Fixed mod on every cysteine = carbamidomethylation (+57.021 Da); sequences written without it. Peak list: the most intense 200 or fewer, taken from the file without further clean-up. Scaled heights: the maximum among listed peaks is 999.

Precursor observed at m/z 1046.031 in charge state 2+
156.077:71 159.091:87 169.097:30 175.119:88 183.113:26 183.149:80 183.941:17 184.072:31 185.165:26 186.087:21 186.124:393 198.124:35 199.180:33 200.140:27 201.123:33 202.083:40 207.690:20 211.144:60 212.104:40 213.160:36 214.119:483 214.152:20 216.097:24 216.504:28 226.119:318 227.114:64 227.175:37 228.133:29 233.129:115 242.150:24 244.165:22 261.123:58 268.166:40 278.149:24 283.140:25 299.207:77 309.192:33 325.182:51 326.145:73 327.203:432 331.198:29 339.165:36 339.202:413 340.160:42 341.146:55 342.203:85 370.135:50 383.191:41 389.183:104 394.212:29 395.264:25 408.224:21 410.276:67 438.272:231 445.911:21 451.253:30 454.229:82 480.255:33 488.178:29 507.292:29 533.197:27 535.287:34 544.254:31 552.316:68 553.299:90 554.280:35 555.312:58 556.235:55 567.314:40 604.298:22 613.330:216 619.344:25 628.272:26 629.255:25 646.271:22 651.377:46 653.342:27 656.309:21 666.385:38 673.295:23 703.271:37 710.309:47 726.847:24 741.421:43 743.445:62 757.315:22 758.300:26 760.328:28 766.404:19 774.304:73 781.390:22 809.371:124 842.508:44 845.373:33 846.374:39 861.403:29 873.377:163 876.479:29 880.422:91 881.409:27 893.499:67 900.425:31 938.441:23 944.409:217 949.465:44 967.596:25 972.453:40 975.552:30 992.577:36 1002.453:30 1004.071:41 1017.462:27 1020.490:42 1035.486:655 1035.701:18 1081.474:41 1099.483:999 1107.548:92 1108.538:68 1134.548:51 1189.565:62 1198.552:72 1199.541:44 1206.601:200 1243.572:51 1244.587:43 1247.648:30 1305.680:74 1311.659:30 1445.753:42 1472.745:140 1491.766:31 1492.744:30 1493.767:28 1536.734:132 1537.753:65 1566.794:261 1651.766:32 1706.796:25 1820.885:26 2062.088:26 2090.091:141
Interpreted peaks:
y12: 1099.48
y12-CH4SO: 1035.49
b2: 214.12
b3: 327.20
int(PQL): 339.20
a2: 186.12
int(PQLV): 438.27
y16-CH4SO: 1472.75
y16: 1536.73
int(M[+15.9949]AVA): 389.18
int(LLD): 342.20
int(LDPQ): 454.23
a3: 299.21
y13: 1198.55
y1: 156.08
b8: 893.50
y2: 227.11
b5: 555.31
int(DPQ): 341.15
y13-CH4SO: 1134.55
int(PGGGA): 340.16
y12-H2O: 1081.47
int(PGG): 212.10
b9: 992.58
b3-H2O: 309.19
y5-CH4SO: 480.26
y17: 1651.77
y5: 544.25
b9-NH3: 975.55
b8-NH3: 876.48
y7: 760.33
y10-CH4SO: 881.41
int(AVA): 242.15
int(GAS): 216.10
y6: 673.30
int(GGA): 186.09
Top hit: NVLLDPQLVPGGGASEM[+15.9949]AVAH
Conf.: 99%
Modifications: oxidation on M17; Molecular formula: C90H147N25O30S; Monoisotopic mass: 2090.0466 Da; Matched intensity: 48%; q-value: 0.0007; Specificity: one end was not made by the enzyme

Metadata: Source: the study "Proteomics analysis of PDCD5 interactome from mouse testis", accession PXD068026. The sample originates from Mus musculus. PDCD5 immunoprecipitation from testis; SDS-PAGE, in-gel reduction, alkylation and trypsin digestion; C18 StageTip cleanup; nano-LC on 25 cm C18 column, 30 min gradient; Q Exactive Plus, HCD, data-dependent acquisition. The sample: material: testis; genotype: wild type; extract: PDCD5 immunoprecipitate. Digestion protease: trypsin. Instrument used: Q Exactive Plus. Fragment peaks have been charge-reduced to 1+ wherever their charge could be determined.